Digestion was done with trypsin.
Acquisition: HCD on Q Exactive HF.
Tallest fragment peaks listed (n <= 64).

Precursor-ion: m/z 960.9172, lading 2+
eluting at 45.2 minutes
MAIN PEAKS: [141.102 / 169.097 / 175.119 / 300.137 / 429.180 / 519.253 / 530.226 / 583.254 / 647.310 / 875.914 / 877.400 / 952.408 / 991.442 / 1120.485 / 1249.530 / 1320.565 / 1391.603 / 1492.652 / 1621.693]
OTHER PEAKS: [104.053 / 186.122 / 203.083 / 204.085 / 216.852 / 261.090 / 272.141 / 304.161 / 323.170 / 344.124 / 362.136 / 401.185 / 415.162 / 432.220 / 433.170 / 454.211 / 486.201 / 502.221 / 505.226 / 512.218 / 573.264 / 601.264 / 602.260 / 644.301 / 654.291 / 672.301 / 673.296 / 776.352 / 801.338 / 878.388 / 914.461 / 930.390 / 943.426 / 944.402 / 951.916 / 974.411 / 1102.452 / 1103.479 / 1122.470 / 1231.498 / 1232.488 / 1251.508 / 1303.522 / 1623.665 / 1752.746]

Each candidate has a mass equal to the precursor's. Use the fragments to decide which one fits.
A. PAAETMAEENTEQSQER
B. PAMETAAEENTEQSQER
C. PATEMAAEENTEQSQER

Candidate B: PAMETAAEENTEQSQER.

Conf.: 99%
Peak labels: b2 = 169.097; y11 = 1320.565; b4 = 429.180; y10 = 1249.530; y9 = 1120.485; y12 = 1391.603; y8 = 991.442; b3 = 300.137; y13 = 1492.652; y4 = 519.253; a2 = 141.102; y1 = 175.119; b6-H2O = 583.254; b5 = 530.226; y5 = 647.310; y14 = 1621.693; precursor-NH3^2 = 952.408; y7 = 877.400; b6 = 601.264; b5-H2O = 512.218; a4 = 401.185; b7 = 672.301; int ME = 261.090; y6 = 776.352; b8 = 801.338; precursor-H2O^2 = 951.916; b9 = 930.390; int MET = 362.136; y2 = 304.161; y15 = 1752.746; b7-H2O = 654.291; y3 = 432.220; y4-NH3 = 502.221; immonium M = 104.053; int MET-H2O = 344.124; int AM = 203.083; a3 = 272.141; y8-NH3 = 974.411